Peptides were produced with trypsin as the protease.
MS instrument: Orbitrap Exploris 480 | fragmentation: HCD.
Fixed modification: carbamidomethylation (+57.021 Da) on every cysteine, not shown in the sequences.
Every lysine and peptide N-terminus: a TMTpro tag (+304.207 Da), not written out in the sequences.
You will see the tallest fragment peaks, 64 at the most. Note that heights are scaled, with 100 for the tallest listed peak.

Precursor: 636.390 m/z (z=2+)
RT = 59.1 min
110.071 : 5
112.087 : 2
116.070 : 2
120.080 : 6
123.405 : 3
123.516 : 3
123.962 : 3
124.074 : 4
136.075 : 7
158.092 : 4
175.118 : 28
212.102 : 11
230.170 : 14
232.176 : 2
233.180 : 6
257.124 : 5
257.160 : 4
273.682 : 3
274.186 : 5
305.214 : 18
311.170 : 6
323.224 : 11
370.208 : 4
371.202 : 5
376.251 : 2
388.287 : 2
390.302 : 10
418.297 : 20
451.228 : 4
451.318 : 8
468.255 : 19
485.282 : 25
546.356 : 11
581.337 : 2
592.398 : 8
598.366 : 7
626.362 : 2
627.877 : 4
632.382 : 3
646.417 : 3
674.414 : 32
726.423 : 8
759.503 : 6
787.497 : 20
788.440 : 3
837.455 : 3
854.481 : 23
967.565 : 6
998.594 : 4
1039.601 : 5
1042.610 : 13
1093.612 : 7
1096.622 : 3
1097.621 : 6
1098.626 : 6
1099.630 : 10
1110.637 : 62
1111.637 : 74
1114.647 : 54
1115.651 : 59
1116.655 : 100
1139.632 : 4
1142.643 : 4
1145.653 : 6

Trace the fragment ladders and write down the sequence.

At charge 2+, a precursor m/z of 636.390 gives a neutral mass of 1270.765 Da.

The y ions, taken from the C-terminus, build up from water plus a proton (19.018):
y1 175.118: +156.100 = R
y2 274.186: +99.068 = V
y4 485.282: +211.096 = maybe N + P; order not shown
y5 598.366: +113.084 = L/I
y6 726.423: +128.057 = Q
y7 854.481: +128.058 = Q
From: last y ion; to: whole peptide (MH+); difference: 417.29 = L/I with the terminal +304.21

b ladder, starting at 1.007 for a proton, read from the N-terminus:
b1 418.297: +417.290 = L/I with the terminal +304.21
b2 546.356: +128.059 = Q
b3 674.414: +128.058 = Q
b4 787.497: +113.083 = L/I
b6 998.594: +211.097 = maybe N + P; order not shown
What remains between the final b ion and the whole peptide (MH+, less water)? 255.17 = maybe R + V; order not shown

Combined: LQQL<211.097>VR. These steps give only the mass of each gap. I and L are not distinguished.

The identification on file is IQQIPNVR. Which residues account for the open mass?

211.097 = PN (calculated 211.096)
The peptide's calculated mass is 1270.768 Da.

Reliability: 99%
Peak labels: {"imm. R-NH3": 112.087, "y1-NH3": 158.092, "y1": 175.118, "y2-NH3": 257.160, "y2": 274.186, "whole tag": 305.214, "PNV internal": 311.170, "QQI internal": 370.208, "y3-NH3": 371.202, "a1": 390.302, "b1": 418.297, "y4-NH3": 468.255, "y4": 485.282, "b2": 546.356, "y5-NH3": 581.337, "y5": 598.366, "parent-NH3++": 627.877, "a3": 646.417, "b3": 674.414, "y6": 726.423, "a4": 759.503, "b4": 787.497, "y7-NH3": 837.455, "y7": 854.481, "b6": 998.594}